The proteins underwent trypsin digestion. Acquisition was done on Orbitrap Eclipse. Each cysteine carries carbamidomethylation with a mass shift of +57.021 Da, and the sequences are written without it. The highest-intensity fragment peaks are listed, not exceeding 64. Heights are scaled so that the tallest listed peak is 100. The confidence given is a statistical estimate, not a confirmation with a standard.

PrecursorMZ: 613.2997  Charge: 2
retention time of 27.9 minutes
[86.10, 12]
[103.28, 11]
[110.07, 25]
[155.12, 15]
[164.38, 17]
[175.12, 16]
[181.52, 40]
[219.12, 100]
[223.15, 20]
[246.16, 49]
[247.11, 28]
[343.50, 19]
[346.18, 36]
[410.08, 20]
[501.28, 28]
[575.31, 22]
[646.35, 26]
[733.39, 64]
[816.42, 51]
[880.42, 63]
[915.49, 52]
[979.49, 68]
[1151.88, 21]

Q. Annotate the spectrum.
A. y1 +R = 175.12, y2 +A = 246.16, y5 +TLD = 575.31, y6 +A = 646.35, y7 +S = 733.39, y8 +M[+15.9949] = 880.42, y9 +V = 979.49, b2 +M[+15.9949]V = 247.11, b3 +V = 346.18, y8-CH4SO = 816.42, y9-CH4SO = 915.49, a2 = 219.12, imm. L/I = 86.10

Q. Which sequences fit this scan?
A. M[+15.9949]VVM[+15.9949]SATLDAR (almost certain, 99%)

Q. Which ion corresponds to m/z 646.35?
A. At m/z 646.35: y6, corresponding to the last 6 residues (ATLDAR), charge 1+.